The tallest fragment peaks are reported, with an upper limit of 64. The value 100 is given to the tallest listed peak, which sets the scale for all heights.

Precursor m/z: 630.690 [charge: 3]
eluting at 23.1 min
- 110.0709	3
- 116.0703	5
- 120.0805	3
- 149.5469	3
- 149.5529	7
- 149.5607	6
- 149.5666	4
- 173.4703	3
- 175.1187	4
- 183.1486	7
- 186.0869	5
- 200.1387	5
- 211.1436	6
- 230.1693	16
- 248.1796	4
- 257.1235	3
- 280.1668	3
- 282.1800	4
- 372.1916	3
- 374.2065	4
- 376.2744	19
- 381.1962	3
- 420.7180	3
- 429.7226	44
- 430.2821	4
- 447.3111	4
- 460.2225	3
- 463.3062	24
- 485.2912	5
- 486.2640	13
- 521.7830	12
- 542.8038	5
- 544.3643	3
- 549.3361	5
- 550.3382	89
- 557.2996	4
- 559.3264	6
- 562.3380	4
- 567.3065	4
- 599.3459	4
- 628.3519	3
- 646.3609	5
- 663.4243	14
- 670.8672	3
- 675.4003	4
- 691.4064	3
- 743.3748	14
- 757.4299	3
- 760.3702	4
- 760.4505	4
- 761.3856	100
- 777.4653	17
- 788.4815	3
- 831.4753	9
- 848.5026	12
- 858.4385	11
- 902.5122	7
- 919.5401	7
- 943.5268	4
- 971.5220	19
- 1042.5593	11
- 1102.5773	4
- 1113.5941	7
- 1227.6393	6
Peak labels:
376.2744  y1
463.3062  y2
550.3382  y3
663.4243  y4
777.4653  y5
848.5026  y6
919.5401  y7
430.2821  b2
559.3264  b3
646.3609  b4
761.3856  b5
858.4385  b6
971.5220  b7
1042.5593  b8
1113.5941  b9
1227.6393  b10
831.4753  y6-NH3
902.5122  y7-NH3
628.3519  b4-H2O
743.3748  b5-H2O
943.5268  a7
183.1486  internal-PL-CO
186.0869  internal-AN
211.1436  internal-PL
257.1235  internal-AAN
282.1800  internal-PLA
230.1693  intact tag
Peptide call: (tmt)-SLESDPLAANISSK(tmt) - 99%
Elemental formula: C76[13C]8H142N18[15N]2O28; Monoisotopic mass: 1889.0512 Da; Matched intensity: 68%; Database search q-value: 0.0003

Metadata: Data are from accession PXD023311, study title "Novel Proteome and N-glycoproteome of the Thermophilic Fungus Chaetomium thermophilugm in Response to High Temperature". The sample was sourced from Thermochaetoides thermophila. Conditions of this sample: strain: CGMCC 3.17990; material: mycelium; medium: CCM medium; time: 3 days growth; temperature: 30, 50 and 55 °C mixed in one TMT set; fraction: 17. Proteins were subjected to digestion with trypsin. Setup: Q Exactive Plus, HCD.